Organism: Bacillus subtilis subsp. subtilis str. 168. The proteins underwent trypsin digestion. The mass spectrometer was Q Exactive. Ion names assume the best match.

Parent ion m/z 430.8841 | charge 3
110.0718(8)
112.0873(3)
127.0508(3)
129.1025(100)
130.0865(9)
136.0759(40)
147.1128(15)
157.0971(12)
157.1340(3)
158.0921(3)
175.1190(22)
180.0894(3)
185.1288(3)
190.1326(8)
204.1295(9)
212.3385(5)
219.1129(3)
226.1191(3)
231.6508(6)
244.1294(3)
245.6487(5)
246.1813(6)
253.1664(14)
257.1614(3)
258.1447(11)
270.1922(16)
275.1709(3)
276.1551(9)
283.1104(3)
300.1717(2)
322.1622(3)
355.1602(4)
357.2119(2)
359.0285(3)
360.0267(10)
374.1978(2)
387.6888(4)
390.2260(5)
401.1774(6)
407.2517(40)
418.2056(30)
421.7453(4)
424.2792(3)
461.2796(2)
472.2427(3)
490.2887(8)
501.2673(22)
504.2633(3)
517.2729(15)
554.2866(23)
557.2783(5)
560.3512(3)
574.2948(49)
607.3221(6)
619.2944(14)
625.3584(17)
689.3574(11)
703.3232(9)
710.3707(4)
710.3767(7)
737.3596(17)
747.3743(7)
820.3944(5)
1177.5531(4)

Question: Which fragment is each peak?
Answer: {"H immonium": 110.07, "R-NH3 immonium": 112.09, "internal-GV-CO": 129.10, "Y immonium": 136.08, "internal-GV": 157.10, "y1-NH3": 158.09, "y1": 175.12, "b3²⁺": 204.13, "b2-NH3": 253.17, "b2": 270.19, "b6²⁺": 387.69, "b3-NH3": 390.23, "y3-NH3": 401.18, "b3": 407.25, "y3": 418.21, "b4-CH4SO": 490.29, "y4": 517.27, "b4": 554.29, "y5": 574.29, "b6-CH4SO": 710.37, "y6": 737.36, "y7-CH4SO": 820.39, "y9": 1177.55}

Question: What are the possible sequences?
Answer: LRHM[Oxidation]YGVNER [99%]

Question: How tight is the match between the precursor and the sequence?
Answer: Theoretical m/z = 430.8839, thus error = +0.4 ppm.

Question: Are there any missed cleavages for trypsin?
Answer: 1, C-terminal to R2.